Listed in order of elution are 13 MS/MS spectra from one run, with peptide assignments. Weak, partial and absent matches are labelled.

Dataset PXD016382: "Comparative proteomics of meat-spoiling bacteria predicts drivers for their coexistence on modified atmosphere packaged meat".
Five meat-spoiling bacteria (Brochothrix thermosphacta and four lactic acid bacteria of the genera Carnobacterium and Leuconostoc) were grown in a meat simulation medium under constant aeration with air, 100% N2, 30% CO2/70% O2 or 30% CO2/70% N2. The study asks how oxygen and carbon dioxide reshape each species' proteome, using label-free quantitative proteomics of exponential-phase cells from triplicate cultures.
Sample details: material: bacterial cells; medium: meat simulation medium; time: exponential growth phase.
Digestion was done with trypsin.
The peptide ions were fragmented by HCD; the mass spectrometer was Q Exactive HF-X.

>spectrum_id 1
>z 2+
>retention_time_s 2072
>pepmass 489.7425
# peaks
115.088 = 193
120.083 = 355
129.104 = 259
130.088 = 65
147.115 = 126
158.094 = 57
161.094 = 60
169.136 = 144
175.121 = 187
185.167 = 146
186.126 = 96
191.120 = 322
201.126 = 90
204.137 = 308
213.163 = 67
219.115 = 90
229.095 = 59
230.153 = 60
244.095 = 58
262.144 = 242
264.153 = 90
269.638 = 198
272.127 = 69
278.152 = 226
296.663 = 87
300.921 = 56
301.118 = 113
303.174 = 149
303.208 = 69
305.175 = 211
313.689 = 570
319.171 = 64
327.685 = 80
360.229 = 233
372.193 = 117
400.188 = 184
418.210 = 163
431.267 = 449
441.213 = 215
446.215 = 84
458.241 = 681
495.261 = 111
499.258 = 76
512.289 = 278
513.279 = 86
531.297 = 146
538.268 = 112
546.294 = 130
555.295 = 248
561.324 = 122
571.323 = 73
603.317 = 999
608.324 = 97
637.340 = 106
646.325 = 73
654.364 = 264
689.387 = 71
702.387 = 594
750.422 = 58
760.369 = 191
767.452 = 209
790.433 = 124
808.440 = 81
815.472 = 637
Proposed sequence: AFNDLN[Deamidated]AGR, good, 85%
Peaks accounted for: 120.083 = imm F; 158.094 = y1-NH3; 175.121 = y1; 191.120 = a2; 219.115 = b2; 418.210 = y4; 531.297 = y5; 646.325 = y6; 760.369 = y7

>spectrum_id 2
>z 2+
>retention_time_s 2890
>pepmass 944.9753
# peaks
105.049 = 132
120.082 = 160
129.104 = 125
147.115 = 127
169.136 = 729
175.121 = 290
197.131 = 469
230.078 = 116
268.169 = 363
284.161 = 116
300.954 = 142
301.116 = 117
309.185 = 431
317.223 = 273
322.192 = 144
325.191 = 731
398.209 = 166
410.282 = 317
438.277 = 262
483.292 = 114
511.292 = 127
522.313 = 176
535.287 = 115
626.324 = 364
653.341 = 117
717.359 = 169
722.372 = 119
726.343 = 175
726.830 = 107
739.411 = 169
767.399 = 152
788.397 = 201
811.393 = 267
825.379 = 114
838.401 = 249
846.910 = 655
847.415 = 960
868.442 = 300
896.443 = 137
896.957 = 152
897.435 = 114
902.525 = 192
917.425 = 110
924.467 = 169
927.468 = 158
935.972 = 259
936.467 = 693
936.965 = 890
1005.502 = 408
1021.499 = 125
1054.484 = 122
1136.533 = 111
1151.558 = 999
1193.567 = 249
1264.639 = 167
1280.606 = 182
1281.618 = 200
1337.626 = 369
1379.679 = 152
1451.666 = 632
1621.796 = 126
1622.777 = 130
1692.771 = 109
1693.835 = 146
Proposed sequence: PVAGINGSGMHTNMSLFR, firm, 99%
Peaks accounted for: 120.082 = imm F; 169.136 = a2; 175.121 = y1; 197.131 = b2; 268.169 = b3; 322.192 = y2; 325.191 = b4; 410.282 = a5; 438.277 = b5; 522.313 = y4; 535.287 = b6-NH3; 653.341 = y5; 726.343 = y13++; 767.399 = y6; 811.393 = y15++; 838.401 = y16-NH3++; 846.910 = y16++; 847.415 = y16++ isotope; 868.442 = y7; 896.443 = y17++; 935.972 = precursor-H2O++; 936.467 = precursor-NH3++; 936.965 = precursor-NH3++ isotope; 1005.502 = y8; 1021.499 = b11; 1136.533 = y9; 1193.567 = y10; 1280.606 = y11; 1281.618 = y11 isotope; 1337.626 = y12; 1451.666 = y13; 1621.796 = y15

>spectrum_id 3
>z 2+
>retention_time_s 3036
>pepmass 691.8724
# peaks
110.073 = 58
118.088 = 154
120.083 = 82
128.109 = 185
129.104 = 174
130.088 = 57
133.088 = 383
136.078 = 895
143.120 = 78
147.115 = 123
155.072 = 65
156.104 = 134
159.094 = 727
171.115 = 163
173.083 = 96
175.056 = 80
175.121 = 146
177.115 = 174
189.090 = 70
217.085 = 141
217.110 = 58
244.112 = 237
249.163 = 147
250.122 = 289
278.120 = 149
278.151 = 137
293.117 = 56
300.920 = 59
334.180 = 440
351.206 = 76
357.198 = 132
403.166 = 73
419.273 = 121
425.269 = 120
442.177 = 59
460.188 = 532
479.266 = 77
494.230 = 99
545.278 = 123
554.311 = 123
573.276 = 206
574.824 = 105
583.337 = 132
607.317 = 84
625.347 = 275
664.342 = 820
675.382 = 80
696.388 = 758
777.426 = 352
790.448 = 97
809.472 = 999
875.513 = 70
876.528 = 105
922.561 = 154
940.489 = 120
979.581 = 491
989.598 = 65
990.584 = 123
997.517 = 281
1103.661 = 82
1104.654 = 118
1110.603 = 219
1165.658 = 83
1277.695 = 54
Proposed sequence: TDWGIIAAEHLR at M+1, firm, 99%
Peaks accounted for: 110.073 = imm H; 143.120 = int. GI-CO; 159.094 = imm W; 171.115 = int. GI; 175.121 = y1; 189.090 = a2; 217.085 = b2; 244.112 = int. WG; 357.198 = int. WGI; 403.166 = b3; 425.269 = y3; 442.177 = b4-H2O; 460.188 = b4; 545.278 = a5; 554.311 = y4; 573.276 = b5; 574.824 = y10-NH3++; 583.337 = y10++; 625.347 = y5; 696.388 = y6; 809.472 = y7; 922.561 = y8; 979.581 = y9; 1165.658 = y10

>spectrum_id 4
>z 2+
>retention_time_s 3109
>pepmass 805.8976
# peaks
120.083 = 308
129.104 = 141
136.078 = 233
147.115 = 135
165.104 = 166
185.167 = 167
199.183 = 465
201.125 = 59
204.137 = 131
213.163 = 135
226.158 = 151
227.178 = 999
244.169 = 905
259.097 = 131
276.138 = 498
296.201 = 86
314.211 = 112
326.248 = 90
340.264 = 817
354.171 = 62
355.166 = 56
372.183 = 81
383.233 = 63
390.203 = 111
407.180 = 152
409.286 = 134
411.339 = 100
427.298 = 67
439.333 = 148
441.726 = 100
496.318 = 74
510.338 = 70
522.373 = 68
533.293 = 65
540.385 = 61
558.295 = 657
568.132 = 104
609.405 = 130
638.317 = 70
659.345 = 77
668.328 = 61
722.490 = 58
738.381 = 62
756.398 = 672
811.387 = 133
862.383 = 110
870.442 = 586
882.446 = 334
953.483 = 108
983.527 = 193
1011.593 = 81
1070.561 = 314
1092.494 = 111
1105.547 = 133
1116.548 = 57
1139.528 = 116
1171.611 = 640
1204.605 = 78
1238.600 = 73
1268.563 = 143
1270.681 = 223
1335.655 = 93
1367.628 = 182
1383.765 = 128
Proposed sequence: FQMVFDHYEAVPK, firm, 99%
Peaks accounted for: 120.083 = imm F; 129.104 = y1-H2O; 136.078 = imm Y; 147.115 = y1; 226.158 = y2-H2O; 244.169 = y2; 276.138 = b2; 407.180 = b3; 668.328 = y11++; 1105.547 = y9; 1204.605 = y10; 1268.563 = b10; 1335.655 = y11; 1367.628 = b11

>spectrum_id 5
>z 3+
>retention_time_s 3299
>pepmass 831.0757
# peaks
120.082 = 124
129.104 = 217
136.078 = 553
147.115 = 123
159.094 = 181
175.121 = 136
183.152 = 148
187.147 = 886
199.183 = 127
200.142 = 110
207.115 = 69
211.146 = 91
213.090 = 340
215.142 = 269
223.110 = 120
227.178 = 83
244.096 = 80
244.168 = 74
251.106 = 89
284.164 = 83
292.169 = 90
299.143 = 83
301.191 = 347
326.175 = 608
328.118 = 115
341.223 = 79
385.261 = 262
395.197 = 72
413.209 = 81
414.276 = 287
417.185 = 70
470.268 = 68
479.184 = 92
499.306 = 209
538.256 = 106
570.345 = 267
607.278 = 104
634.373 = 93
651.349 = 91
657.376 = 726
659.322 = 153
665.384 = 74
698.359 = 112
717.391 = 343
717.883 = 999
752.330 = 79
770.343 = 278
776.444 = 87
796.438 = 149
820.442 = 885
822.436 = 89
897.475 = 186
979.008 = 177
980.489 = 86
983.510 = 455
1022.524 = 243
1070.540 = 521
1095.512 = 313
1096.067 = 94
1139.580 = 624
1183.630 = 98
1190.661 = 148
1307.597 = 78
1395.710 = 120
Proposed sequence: YKN[Deamidated]DFTPLDPDLSYYSANPIR at M+1, good, 90%
Peaks accounted for: 120.082 = imm F; 136.078 = imm Y; 175.121 = y1; 292.169 = b2; 326.175 = int. PLD; 328.118 = int. DPD; 385.261 = y3; 413.209 = int. PDLS; 479.184 = int. N[Deamidated]DFT; 499.306 = y4; 538.256 = int. PLDPD; 570.345 = y5; 657.376 = y6; 698.359 = y12++; 752.330 = b6-H2O; 770.343 = b6; 820.442 = y7; 980.489 = b8; 983.510 = y8; 1070.540 = y9; 1095.512 = b9; 1183.630 = y10; 1307.597 = b11; 1395.710 = y12

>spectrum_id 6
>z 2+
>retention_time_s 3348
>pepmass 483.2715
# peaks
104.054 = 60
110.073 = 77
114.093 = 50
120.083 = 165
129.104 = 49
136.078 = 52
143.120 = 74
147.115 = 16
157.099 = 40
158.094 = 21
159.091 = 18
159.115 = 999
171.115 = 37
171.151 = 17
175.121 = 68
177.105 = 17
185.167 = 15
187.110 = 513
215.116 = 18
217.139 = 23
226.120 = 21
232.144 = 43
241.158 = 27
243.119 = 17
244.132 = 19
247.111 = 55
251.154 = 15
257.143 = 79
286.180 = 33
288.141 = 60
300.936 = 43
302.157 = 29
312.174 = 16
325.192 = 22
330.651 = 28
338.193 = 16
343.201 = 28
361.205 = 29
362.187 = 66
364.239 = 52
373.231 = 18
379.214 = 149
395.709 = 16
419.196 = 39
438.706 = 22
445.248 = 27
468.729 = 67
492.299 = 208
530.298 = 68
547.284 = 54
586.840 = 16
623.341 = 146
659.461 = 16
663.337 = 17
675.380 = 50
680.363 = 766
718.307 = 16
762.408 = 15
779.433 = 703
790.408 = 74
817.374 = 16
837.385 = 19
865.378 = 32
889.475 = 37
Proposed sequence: SVVGMIFGR, firm, 99%
Peaks accounted for: 104.054 = imm M; 120.083 = imm F; 129.104 = int. VG-CO; 157.099 = int. VG; 158.094 = y1-NH3; 159.115 = a2; 175.121 = y1; 187.110 = b2; 215.116 = y2-NH3; 232.144 = y2; 286.180 = b3; 288.141 = int. VGM; 302.157 = int. GMI; 312.174 = y5++; 325.192 = b4-H2O; 343.201 = b4; 361.205 = y3-H2O; 362.187 = y3-NH3; 379.214 = y3; 492.299 = y4; 623.341 = y5; 663.337 = y6-NH3; 680.363 = y6; 762.408 = y7-NH3; 779.433 = y7

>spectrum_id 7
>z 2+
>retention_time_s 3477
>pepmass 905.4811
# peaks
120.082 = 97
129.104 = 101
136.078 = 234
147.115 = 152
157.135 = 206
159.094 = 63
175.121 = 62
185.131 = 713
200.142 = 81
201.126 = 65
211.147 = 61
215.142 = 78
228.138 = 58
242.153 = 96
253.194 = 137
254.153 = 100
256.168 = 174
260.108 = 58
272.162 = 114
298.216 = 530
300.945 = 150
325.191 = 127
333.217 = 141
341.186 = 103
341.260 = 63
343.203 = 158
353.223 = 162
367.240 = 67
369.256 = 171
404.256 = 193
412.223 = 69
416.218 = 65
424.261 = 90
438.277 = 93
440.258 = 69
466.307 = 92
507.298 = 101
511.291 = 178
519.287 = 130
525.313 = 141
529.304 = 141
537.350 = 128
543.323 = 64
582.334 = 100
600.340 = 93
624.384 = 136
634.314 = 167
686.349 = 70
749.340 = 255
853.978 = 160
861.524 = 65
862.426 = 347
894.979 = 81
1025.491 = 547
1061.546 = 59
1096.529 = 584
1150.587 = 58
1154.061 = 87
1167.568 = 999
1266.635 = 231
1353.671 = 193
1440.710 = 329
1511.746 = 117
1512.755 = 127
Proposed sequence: IALASSVAAYLDDDASVK at M+1, firm, 99%
Peaks accounted for: 129.104 = y1-H2O; 136.078 = imm Y; 147.115 = y1; 157.135 = a2; 185.131 = b2; 242.153 = int. VAA; 254.153 = int. LAS-H2O; 256.168 = int. ALA; 272.162 = int. LAS; 298.216 = b3; 333.217 = y3; 341.260 = a4; 343.203 = int. ALAS; 369.256 = b4; 404.256 = y4; 438.277 = b5-H2O; 519.287 = y5; 525.313 = b6-H2O; 543.323 = b6; 624.384 = b7-H2O; 634.314 = y6; 749.340 = y7; 862.426 = y8; 1025.491 = y9; 1096.529 = y10; 1167.568 = y11; 1266.635 = y12; 1353.671 = y13; 1440.710 = y14; 1511.746 = y15; 1512.755 = y15 isotope

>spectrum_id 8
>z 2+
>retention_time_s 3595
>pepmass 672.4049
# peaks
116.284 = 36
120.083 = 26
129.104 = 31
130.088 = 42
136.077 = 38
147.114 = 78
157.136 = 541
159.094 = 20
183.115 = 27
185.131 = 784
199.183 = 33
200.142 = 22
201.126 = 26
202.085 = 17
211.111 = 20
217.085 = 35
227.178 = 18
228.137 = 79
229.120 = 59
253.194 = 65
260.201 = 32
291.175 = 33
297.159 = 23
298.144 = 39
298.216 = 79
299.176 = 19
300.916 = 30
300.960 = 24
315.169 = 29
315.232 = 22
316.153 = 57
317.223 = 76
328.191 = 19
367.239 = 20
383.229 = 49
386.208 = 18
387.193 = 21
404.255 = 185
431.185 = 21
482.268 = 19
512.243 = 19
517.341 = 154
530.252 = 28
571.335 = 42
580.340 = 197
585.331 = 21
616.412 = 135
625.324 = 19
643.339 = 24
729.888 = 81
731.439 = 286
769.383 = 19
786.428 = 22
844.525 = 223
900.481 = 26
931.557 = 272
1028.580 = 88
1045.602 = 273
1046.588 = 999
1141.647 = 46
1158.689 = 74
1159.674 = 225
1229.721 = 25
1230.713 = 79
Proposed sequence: LAIN[Deamidated]SLDVLSGLK, firm, 99%
Peaks accounted for: 129.104 = y1-H2O; 130.088 = y1-NH3; 147.114 = y1; 157.136 = a2; 183.115 = int. SL-H2O; 185.131 = b2; 201.126 = int. SL; 229.120 = int. IN[Deamidated]; 260.201 = y2; 298.144 = int. IN[Deamidated]S-H2O; 298.216 = b3; 316.153 = int. IN[Deamidated]S; 317.223 = y3; 328.191 = int. LDV; 387.193 = int. AIN[Deamidated]S; 404.255 = y4; 431.185 = int. N[Deamidated]SLD; 482.268 = b5-H2O; 517.341 = y5; 571.335 = y11-H2O++; 580.340 = y11++; 616.412 = y6; 731.439 = y7; 844.525 = y8; 931.557 = y9; 1028.580 = y10-H2O; 1046.588 = y10; 1159.674 = y11; 1230.713 = y12

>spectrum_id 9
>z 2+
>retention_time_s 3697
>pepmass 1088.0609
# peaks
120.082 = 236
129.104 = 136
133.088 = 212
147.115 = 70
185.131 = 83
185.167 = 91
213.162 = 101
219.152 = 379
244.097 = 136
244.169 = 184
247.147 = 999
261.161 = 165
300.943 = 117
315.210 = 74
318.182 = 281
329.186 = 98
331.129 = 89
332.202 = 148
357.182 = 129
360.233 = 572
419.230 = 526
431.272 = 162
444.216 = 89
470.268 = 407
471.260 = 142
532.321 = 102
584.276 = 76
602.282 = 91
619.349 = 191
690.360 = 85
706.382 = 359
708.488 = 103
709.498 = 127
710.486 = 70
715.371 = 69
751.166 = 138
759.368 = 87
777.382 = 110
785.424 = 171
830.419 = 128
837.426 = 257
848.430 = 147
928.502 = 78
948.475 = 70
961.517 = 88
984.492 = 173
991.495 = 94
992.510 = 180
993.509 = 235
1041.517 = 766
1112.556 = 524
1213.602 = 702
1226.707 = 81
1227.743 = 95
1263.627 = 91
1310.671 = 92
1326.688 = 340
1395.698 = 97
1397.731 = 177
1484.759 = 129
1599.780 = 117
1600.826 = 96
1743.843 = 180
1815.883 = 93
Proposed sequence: VFLAGSDSALTAGFMSSITGNK at M+1, firm, 99%
Peaks accounted for: 120.082 = imm F; 129.104 = y1-H2O; 147.115 = y1; 185.131 = int. LA; 219.152 = a2; 247.147 = b2; 261.161 = y2; 318.182 = y3; 329.186 = int. LAGS; 331.129 = int. AGSD; 332.202 = int. FLA; 360.233 = b3; 419.230 = y4; 431.272 = b4; 532.321 = y5; 619.349 = y6; 690.360 = y14-H2O++; 706.382 = y7; 777.382 = b8; 830.419 = b9-H2O; 837.426 = y8; 848.430 = b9; 961.517 = b10; 984.492 = y9; 1041.517 = y10; 1112.556 = y11; 1213.602 = y12; 1326.688 = y13; 1397.731 = y14; 1484.759 = y15; 1599.780 = y16; 1743.843 = y18

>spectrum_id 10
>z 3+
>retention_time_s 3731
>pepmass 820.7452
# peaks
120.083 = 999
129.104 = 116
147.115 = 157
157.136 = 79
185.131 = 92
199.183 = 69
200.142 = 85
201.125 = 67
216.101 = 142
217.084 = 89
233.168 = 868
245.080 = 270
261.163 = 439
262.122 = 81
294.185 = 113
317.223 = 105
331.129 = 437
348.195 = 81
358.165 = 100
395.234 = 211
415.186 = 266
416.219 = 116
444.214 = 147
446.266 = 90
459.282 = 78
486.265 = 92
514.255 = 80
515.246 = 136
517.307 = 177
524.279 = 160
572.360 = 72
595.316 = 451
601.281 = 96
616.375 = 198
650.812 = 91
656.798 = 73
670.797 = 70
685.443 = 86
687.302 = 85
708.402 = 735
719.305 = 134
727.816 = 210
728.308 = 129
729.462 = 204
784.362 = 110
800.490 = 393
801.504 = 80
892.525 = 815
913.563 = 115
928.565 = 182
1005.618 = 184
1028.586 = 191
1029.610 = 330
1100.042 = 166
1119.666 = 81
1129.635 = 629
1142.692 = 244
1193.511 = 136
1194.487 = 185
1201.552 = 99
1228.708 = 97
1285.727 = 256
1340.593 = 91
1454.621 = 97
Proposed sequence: FLSENEKDDDFNLAIIAETFK at M+1, firm, 99%
Peaks accounted for: 120.083 = imm F; 129.104 = y1-H2O; 147.115 = y1; 157.136 = int. LA-CO; 185.131 = int. LA; 201.125 = int. LS; 217.084 = int. SE; 233.168 = a2; 261.163 = b2; 262.122 = int. FN; 294.185 = y2; 331.129 = int. SEN; 348.195 = b3; 395.234 = y3; 444.214 = int. LSEN; 524.279 = y4; 595.316 = y5; 670.797 = b11++; 708.402 = y6; 719.305 = b12-NH3++; 727.816 = b12++; 784.362 = b13++; 892.525 = y8; 1005.618 = y9; 1100.042 = y19++; 1119.666 = y10; 1193.511 = b10; 1340.593 = b11; 1454.621 = b12

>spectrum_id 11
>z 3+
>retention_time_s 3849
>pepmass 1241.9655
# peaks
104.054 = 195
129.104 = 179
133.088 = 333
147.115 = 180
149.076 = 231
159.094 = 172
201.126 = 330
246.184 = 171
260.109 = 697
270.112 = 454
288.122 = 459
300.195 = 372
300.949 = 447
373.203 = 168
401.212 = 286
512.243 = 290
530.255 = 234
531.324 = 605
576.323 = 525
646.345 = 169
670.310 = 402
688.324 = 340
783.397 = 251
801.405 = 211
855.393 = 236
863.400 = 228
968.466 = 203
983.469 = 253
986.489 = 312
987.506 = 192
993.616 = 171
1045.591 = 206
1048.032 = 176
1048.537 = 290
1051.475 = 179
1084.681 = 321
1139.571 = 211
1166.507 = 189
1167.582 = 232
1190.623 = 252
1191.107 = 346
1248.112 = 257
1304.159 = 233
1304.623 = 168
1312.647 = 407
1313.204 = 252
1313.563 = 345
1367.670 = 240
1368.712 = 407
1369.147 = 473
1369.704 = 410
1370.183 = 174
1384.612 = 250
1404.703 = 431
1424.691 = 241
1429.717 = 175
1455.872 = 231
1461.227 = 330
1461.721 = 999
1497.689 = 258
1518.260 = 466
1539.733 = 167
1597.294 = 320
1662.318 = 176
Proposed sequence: GTELESAINALQ[Deamidated]DGEVLM[Oxidation]VENTRFEDVVDGVEVK at M+1, fair, 70% / GTELESAINALQDGEVLM[Oxidation]VEN[Deamidated]TRFEDVVDGVEVK at M+1, speculative, 20%
Peaks accounted for for the leading candidate: 104.054 = imm M; 129.104 = y1-H2O; 147.115 = y1; 246.184 = y2; 270.112 = b3-H2O; 288.122 = b3; 401.212 = b4; 512.243 = b5-H2O; 530.255 = b5; 531.324 = y5; 646.345 = y6; 670.310 = b7-H2O; 688.324 = b7; 783.397 = b8-H2O; 801.405 = b8; 968.466 = b10-H2O; 986.489 = b10; 1048.032 = y18++; 1048.537 = y18++ isotope; 1248.112 = y22++; 1312.647 = y23++; 1404.703 = y25++; 1429.717 = y26-CH4SO++; 1461.721 = y26++; 1518.260 = y27++; 1597.294 = y29++

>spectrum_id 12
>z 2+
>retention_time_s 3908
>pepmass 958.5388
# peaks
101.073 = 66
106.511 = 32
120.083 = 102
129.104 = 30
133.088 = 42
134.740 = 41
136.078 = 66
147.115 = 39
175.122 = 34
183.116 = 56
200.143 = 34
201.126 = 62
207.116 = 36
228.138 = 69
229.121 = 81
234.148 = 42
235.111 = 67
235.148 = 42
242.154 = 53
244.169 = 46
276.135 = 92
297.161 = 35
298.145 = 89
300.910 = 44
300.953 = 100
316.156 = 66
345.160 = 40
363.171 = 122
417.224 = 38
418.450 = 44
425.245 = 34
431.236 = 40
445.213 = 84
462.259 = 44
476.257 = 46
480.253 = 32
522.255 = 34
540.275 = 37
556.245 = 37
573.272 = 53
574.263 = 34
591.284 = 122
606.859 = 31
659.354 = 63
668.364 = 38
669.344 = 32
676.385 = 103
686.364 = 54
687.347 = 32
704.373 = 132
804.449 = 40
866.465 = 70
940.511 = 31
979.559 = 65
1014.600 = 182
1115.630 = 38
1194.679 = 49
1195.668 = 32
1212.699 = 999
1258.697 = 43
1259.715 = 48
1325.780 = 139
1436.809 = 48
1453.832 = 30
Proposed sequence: N[Deamidated]LSFQLPTPIQTLDISK, firm, 98%
Peaks accounted for: 101.073 = imm Q; 120.083 = imm F; 129.104 = y1-H2O; 147.115 = y1; 201.126 = a2; 207.116 = int. SF-CO; 229.121 = b2; 234.148 = y2; 235.111 = int. SF; 242.154 = int. QL; 276.135 = int. FQ; 298.145 = b3-H2O; 316.156 = b3; 345.160 = int. SFQ-H2O; 363.171 = int. SFQ; 445.213 = b4-H2O; 462.259 = y4; 476.257 = int. LSFQ; 573.272 = b5-H2O; 574.263 = b5-NH3; 591.284 = b5; 606.859 = y11++; 659.354 = y6-NH3; 668.364 = int. PIQTLD; 676.385 = y6; 686.364 = b6-H2O; 687.347 = b6-NH3; 704.373 = b6; 804.449 = y7; 1014.600 = y9; 1115.630 = y10; 1194.679 = y11-H2O; 1195.668 = y11-NH3; 1212.699 = y11; 1325.780 = y12; 1436.809 = y13-NH3; 1453.832 = y13

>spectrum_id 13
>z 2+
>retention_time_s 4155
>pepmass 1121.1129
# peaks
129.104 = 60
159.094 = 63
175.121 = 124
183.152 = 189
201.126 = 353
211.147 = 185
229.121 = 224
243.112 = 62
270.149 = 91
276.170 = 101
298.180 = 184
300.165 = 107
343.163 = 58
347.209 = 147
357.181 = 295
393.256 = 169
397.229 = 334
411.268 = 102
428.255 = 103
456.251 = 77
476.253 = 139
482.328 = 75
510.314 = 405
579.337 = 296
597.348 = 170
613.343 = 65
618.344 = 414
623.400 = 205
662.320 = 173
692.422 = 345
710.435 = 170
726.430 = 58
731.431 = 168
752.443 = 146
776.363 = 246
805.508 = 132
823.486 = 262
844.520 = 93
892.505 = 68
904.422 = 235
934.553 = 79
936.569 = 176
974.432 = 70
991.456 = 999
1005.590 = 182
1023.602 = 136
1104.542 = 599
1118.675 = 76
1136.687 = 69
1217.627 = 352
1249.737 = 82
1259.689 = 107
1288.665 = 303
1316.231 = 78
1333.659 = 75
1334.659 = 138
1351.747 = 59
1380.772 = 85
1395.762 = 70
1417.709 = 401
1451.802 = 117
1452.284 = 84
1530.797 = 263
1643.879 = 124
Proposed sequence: AN[Deamidated]GLSFAQAMQYIILPQAFR at M+1, tentative, 45% / ANGLSFAQAMQYIILPQAFR at M+2, speculative, 10% / ANGLSFAQAMQ[Deamidated]YIILPQAFR at M+1, speculative, 5%
Peaks accounted for for the leading candidate: 175.121 = y1; 357.181 = b4; 618.344 = y5; 662.320 = b7; 731.431 = y6; 844.520 = y7